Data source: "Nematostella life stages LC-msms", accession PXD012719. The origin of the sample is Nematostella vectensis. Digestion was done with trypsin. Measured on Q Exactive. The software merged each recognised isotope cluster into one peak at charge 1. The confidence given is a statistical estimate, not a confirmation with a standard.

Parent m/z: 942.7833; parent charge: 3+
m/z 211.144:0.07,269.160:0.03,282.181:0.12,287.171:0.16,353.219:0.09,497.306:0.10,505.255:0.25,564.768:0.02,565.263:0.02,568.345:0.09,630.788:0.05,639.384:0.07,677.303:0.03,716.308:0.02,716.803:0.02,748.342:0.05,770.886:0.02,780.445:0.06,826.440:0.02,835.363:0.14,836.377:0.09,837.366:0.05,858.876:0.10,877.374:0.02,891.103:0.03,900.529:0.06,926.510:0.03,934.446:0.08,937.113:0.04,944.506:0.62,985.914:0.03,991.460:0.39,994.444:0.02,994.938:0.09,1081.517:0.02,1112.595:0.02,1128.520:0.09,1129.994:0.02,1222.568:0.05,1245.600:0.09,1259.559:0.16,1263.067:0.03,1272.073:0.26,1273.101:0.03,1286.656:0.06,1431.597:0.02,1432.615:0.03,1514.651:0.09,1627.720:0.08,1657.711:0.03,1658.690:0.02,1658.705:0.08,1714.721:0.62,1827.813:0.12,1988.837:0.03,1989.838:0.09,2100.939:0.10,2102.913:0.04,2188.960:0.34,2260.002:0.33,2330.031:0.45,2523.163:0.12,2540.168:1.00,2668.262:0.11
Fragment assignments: 505.255 y4; 677.303 y6 +GD; 748.342 y7 +A; 835.363 y8 +S; 934.446 y9 +V; 991.460 y10 +G; 1128.520 y11 +H; 564.768 y11^2; 1259.559 y12 +M; 1431.597 y14 +GD; 716.308 y14^2; 1657.711 y16 +PE; 1714.721 y17 +G; 1827.813 y18 +I; 2100.939 y20 +LC[Carbamidomethyl]; 1129.994 y22^2 +AS; 2330.031 y23 +A; 2540.168 y25 +PI; 2668.262 y26 +K; 287.171 b3 +TGK; 497.306 b5 +PI; 568.345 b6 +A; 639.384 b7 +A; 985.914 y19-NH3^2; 2523.163 y25-NH3; 269.160 b3-H2O; 937.113 p-NH3^3; 211.144 internal PI; 282.181 internal PIA; 353.219 internal PIAA
Candidates: {"TGKPIAASLC[Carbamidomethyl]IGPEGDMHGVSAGDC[Carbamidomethyl]AVR": 0.99}
Modified residues: carbamidomethylation on C10 and carbamidomethylation on C25
Monoisotopic mass: 2825.3259 Da
Intensity explained: 61%
From protein: Hcy-binding domain-containing protein (NEMVEDRAFT_v1g236455, A7RLS1)
Location: 171-198
Neutral mass: 2825.328 Da